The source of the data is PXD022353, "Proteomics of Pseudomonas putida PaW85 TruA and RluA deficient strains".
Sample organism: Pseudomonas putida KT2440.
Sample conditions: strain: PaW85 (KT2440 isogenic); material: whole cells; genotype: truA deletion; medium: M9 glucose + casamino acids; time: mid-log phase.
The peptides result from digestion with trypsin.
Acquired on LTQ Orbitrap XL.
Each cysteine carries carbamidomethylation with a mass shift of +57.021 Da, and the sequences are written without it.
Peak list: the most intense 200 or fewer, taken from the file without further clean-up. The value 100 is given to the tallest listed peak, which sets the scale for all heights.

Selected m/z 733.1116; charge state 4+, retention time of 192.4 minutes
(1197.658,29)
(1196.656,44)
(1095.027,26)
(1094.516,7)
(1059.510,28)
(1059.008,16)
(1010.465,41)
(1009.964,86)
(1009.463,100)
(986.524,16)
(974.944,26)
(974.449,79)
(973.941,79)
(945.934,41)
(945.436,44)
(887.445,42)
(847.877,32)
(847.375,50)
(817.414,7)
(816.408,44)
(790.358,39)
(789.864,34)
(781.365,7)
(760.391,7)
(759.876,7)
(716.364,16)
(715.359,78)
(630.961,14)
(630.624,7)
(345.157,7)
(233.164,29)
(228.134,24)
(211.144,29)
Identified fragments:
| m/z | ion |
|---|---|
| 789.864 | y12++ |
| 847.375 | y13++ |
| 945.436 | y15++ |
| 630.624 | y15+++ |
| 973.941 | y16++ |
| 1009.463 | y17++ |
| 1059.008 | y18++ |
| 1094.516 | y19++ |
| 228.134 | b3 |
| 345.157 | internal CLA |
| 630.961 | y15+++ M+1 |
| 790.358 | y12++ M+1 |
| 847.877 | y13++ M+1 |
| 945.934 | y15++ M+1 |
| 974.449 | y16++ M+1 |
| 974.944 | y16++ M+2 |
| 1009.964 | y17++ M+1 |
| 1010.465 | y17++ M+2 |
| 1059.510 | y18++ M+1 |
Sequence: GGLAAVCLAVAGPVDGDEFRFTNNHWR
Certainty: 0.90
PTMs: only the fixed ones | Mass error: +2.8 ppm | Explained intensity: 66% | Protein: Glucokinase (glk, Q88P42) | Residues: 54-80 | Precursor neutral mass: 2928.417 Da | Order not fixed by the main ion series: G1-L3, A4-L8, P13-V14, G16-R27